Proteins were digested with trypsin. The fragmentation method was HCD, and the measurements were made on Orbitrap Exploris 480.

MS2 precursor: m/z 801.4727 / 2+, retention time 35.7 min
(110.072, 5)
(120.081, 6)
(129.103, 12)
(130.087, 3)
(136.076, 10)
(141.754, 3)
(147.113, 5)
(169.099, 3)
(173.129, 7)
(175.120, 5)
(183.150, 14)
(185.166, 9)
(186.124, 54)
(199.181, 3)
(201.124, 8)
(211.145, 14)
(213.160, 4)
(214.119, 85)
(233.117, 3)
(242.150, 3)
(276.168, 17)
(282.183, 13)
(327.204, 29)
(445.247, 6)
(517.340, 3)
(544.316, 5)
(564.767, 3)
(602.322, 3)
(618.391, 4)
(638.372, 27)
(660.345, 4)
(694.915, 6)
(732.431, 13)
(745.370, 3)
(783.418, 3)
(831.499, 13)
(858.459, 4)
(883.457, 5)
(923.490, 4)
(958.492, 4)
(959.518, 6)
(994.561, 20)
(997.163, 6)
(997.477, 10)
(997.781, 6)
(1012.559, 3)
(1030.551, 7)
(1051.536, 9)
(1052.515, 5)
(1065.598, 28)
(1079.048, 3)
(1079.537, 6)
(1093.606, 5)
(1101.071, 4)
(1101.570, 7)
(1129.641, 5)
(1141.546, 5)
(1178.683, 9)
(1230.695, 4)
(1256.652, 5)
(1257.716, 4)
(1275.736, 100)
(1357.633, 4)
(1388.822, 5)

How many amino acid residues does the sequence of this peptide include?
Residue count: 15.

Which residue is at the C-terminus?
Lysine [K].

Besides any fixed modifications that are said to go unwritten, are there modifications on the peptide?
No reportable modification.

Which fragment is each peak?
{"129.10": "y1-H2O", "130.09": "y1-NH3", "136.08": "Y immonium", "147.11": "y1", "173.13": "int(SL-CO)", "183.15": "int(IP-CO)", "185.17": "int(VI-CO)", "186.12": "a2", "201.12": "int(SL)", "211.15": "int(IP)", "213.16": "int(VI)", "214.12": "b2", "282.18": "int(PLA)", "327.20": "b3", "445.25": "int(PLAY)", "517.34": "y5", "544.32": "int(PLAYV)", "618.39": "y6", "638.37": "y12 2+", "694.92": "y13 2+", "732.43": "y7", "831.50": "y8", "994.56": "y9", "1065.60": "y10", "1178.68": "y11", "1257.72": "y12-H2O", "1275.74": "y12", "1388.82": "y13"}

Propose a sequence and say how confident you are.
NVIPLAYVNTSLAVK (0.99)